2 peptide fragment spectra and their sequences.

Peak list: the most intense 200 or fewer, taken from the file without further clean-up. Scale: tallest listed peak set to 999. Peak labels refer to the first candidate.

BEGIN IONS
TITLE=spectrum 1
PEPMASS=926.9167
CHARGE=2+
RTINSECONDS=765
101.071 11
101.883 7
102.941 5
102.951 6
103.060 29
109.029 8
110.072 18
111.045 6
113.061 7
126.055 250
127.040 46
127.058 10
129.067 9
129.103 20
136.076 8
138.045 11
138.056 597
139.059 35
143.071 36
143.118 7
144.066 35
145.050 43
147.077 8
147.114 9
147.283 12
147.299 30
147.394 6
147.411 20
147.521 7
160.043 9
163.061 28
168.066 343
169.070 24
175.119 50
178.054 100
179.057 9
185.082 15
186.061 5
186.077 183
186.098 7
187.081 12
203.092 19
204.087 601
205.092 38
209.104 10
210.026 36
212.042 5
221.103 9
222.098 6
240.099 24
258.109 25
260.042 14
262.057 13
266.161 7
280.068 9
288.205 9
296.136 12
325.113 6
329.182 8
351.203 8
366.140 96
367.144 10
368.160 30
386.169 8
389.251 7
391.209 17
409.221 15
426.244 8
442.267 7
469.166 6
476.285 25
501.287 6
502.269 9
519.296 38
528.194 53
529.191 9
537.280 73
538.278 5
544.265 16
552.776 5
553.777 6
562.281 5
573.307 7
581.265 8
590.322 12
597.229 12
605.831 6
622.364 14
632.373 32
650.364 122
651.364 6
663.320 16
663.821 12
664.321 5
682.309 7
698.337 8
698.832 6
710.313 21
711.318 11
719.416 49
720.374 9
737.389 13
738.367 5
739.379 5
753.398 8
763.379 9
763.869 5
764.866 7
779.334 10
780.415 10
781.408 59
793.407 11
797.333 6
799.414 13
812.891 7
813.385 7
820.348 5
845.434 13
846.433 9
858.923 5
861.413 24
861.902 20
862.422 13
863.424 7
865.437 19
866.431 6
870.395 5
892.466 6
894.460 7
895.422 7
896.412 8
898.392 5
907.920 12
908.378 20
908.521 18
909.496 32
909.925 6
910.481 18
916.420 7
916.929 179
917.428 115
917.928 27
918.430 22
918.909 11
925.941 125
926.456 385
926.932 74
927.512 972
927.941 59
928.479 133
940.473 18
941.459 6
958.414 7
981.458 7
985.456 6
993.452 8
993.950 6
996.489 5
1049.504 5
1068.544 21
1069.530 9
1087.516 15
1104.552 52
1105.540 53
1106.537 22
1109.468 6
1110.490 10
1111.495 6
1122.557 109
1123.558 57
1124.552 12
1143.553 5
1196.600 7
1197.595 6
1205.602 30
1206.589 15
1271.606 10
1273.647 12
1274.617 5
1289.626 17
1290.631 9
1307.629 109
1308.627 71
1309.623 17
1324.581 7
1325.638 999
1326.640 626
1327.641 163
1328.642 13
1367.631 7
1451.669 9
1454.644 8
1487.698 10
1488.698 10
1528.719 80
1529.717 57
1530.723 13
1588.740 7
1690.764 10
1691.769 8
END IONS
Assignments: 175.119 [y(1)], 476.285 [y(4)], 590.322 [y(5)], 737.389 [y(6)], 865.437 [y(7)], 258.109 [b(2)], 240.099 [b(2)-H2O], 368.160 [b(3)-H2O], 138.056 [oxonium HexNAc fragment], 144.066 [oxonium HexNAc fragment], 168.066 [oxonium HexNAc-2H2O], 186.077 [oxonium HexNAc-H2O], 204.087 [oxonium HexNAc], 366.140 [oxonium HexHexNAc], 528.194 [oxonium Hex2HexNAc], 663.320 [Y1²⁺], 1122.557 [Y0], 1325.638 [Y1], 1528.719 [Y2], 1690.764 [Y3], 101.071 [imm(Q)], 139.059 [oxonium HexNAc fragment+i], 169.070 [oxonium HexNAc-2H2O+i], 187.081 [oxonium HexNAc-H2O+i], 205.092 [oxonium HexNAc+i], 367.144 [oxonium HexHexNAc+i], 663.821 [Y1²⁺+i], 664.321 [Y1²⁺+2i], 1123.558 [Y0+i], 1124.552 [Y0+2i], 1326.640 [Y1+i], 1327.641 [Y1+2i], 1328.642 [Y1+3i], 1529.717 [Y2+i], 1530.723 [Y2+2i], 1691.769 [Y3+i]
Candidate: EQQFN(+730.26)STIR [0.90]
Modifications: an N-glycan of composition HexNAc2Hex2 on N5

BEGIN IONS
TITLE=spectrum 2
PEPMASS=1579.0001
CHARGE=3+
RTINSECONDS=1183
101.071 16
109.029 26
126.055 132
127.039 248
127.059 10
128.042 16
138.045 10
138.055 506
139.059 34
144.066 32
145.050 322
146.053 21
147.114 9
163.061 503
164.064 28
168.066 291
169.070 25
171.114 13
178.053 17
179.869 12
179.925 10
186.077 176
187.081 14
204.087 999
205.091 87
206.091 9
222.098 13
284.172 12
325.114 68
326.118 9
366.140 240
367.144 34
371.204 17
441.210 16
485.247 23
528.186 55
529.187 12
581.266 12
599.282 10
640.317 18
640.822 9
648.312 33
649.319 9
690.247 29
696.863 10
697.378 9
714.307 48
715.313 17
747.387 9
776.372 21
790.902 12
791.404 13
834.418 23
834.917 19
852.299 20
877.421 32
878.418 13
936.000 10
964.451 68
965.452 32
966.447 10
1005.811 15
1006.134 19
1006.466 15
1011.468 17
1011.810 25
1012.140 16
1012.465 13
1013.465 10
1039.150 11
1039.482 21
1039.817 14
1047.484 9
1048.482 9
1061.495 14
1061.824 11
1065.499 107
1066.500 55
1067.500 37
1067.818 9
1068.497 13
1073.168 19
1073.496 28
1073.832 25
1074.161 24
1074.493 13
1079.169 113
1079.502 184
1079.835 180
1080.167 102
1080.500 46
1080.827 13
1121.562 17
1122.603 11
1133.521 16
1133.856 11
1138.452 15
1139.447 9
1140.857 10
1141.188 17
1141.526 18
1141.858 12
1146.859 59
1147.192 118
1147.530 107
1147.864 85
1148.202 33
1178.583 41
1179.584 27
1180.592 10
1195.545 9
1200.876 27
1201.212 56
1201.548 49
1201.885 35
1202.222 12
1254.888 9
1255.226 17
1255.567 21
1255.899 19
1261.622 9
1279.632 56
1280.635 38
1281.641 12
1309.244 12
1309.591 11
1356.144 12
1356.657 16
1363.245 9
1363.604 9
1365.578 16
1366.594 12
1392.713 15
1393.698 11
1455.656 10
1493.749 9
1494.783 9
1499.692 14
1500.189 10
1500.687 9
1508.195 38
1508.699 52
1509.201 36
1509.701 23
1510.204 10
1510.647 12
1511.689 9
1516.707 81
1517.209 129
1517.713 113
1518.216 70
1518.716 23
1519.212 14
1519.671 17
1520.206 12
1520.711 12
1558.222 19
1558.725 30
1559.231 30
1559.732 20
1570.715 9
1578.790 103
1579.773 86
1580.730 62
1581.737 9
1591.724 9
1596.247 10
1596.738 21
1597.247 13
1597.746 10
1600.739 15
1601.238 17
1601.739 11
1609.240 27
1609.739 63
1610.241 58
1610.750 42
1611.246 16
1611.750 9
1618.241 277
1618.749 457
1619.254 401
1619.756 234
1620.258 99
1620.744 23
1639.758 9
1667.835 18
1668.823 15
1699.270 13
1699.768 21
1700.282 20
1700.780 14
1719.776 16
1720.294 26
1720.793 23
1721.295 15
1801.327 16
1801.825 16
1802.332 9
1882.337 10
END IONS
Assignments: 284.172 [y(2)], 371.204 [y(3)], 485.247 [y(4)], 648.312 [y(5)], 776.372 [y(6)], 877.421 [y(7)], 964.451 [y(8)], 1065.499 [y(9)], 1178.583 [y(10)], 1279.632 [y(11)], 640.317 [y(11)²⁺], 1392.713 [y(12)], 790.902 [y(14)²⁺], 1667.835 [y(15)], 834.418 [y(15)²⁺], 441.210 [b(4)], 599.282 [b(6)], 714.307 [b(7)], 1138.452 [b(10)], 1365.578 [b(12)], 581.266 [b(6)-H2O], 171.114 [a(2)], 138.055 [oxonium HexNAc fragment], 144.066 [oxonium HexNAc fragment], 168.066 [oxonium HexNAc-2H2O], 186.077 [oxonium HexNAc-H2O], 204.087 [oxonium HexNAc], 366.140 [oxonium HexHexNAc], 1011.468 [Y0³⁺], 1079.169 [Y1³⁺], 1146.859 [Y2³⁺], 1200.876 [Y3³⁺], 1516.707 [Y0²⁺], 1618.241 [Y1²⁺], 1719.776 [Y2²⁺], 101.071 [imm(Q)], 139.059 [oxonium HexNAc fragment+i], 169.070 [oxonium HexNAc-2H2O+i], 187.081 [oxonium HexNAc-H2O+i], 205.091 [oxonium HexNAc+i], 206.091 [oxonium HexNAc+2i], 367.144 [oxonium HexHexNAc+i], 640.822 [y(11)²⁺+i], 649.319 [y(5)+i], 715.313 [b(7)+i], 791.404 [y(14)²⁺+i], 834.917 [y(15)²⁺+i], 878.418 [y(7)+i], 965.452 [y(8)+i], 966.447 [y(8)+2i], 1011.810 [Y0³⁺+i], 1012.140 [Y0³⁺+2i], 1066.500 [y(9)+i], 1067.500 [y(9)+2i], 1068.497 [y(9)+3i], 1079.502 [Y1³⁺+i], 1079.835 [Y1³⁺+2i], 1080.167 [Y1³⁺+3i], 1139.447 [b(10)+i], 1147.192 [Y2³⁺+i], 1147.530 [Y2³⁺+2i], 1147.864 [Y2³⁺+3i], 1179.584 [y(10)+i], 1180.592 [y(10)+2i], 1201.212 [Y3³⁺+i], 1201.548 [Y3³⁺+2i], 1201.885 [Y3³⁺+3i], 1280.635 [y(11)+i], 1281.641 [y(11)+2i], 1517.209 [Y0²⁺+i], 1517.713 [Y0²⁺+2i], 1518.216 [Y0²⁺+3i], 1618.749 [Y1²⁺+i], 1619.254 [Y1²⁺+2i], 1619.756 [Y1²⁺+3i]
Candidate: TPQNSADC(+57.02)TYN(+1702.58)LSSTLTLTSTQYNSHK [0.90]
Modifications: carbamidomethylation on C8 and an N-glycan of composition HexNAc2Hex8 on N11

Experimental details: The sample derives from Mus musculus. The study examines a lactate-responsive subtype of mitochondria-derived vesicles in mouse C2C12 muscle cells. Cells treated with lactate were lysed and lactylated proteins were enriched by immunoprecipitation with an anti-lactyl-lysine antibody and identified by LC-MS/MS. A single immunoprecipitation run is deposited. The sample: strain: C2C12; material: cells; treatment: lactate; dose: 50 mM; extract: anti-lactyl-lysine immunoprecipitation. Digestion was done with trypsin. The mass spectrometer used was Orbitrap Exploris 480, with HCD as the fragmentation method.